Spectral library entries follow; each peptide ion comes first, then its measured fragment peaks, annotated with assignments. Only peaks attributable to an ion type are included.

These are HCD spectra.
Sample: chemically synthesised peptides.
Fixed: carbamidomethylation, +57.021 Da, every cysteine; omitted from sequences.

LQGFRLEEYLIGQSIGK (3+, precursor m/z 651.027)
mass=1249.6604, height=260 = b10
mass=1221.6670, height=116 = a10
mass=1136.5757, height=421 = b9
mass=1108.5837, height=121 = a9
mass=973.5105, height=459 = b8
mass=919.4947, height=168 = y16(2+)
mass=910.9838, height=162 = y16-NH3(2+)
mass=855.9655, height=719 = y15(2+) M+1
mass=855.4655, height=624 = y15(2+)
mass=844.4733, height=87 = b7
mass=815.5018, height=174 = y8
mass=702.4144, height=623 = y7
mass=589.3307, height=999 = y6
mass=568.7871, height=73 = b9(2+)
mass=404.2501, height=247 = y4
mass=317.2185, height=167 = y3
mass=273.1191, height=106 = internal GQS
mass=255.1095, height=117 = internal GQS-H2O
mass=242.1501, height=243 = b2
mass=225.1232, height=178 = b2-NH3
mass=204.1344, height=391 = y2
mass=186.1236, height=79 = y2-H2O
mass=147.1130, height=93 = y1
mass=136.0758, height=461 = Y immonium
mass=129.1024, height=169 = y1-H2O
mass=120.0810, height=91 = F immonium
Probability: 99%

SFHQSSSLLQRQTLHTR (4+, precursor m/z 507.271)
mass=763.9263, height=152 = y13(2+)
mass=755.4136, height=147 = y6
mass=720.4094, height=252 = y12(2+)
mass=676.8923, height=292 = y11(2+)
mass=633.3758, height=298 = y10(2+)
mass=627.3510, height=131 = y5
mass=576.8347, height=756 = y9(2+)
mass=526.3066, height=134 = y4
mass=520.2910, height=403 = y8(2+)
mass=511.7791, height=195 = y8-NH3(2+)
mass=413.2252, height=394 = y3
mass=372.1631, height=171 = b3
mass=354.1538, height=165 = b3-H2O
mass=276.1660, height=178 = y2
mass=266.1241, height=126 = internal HQ
mass=207.1131, height=423 = y3(2+)
mass=201.1237, height=166 = internal SL
mass=175.1187, height=453 = y1
mass=173.1284, height=167 = internal SL-CO
mass=120.0807, height=422 = F immonium
mass=110.0714, height=999 = H immonium
Probability: 99%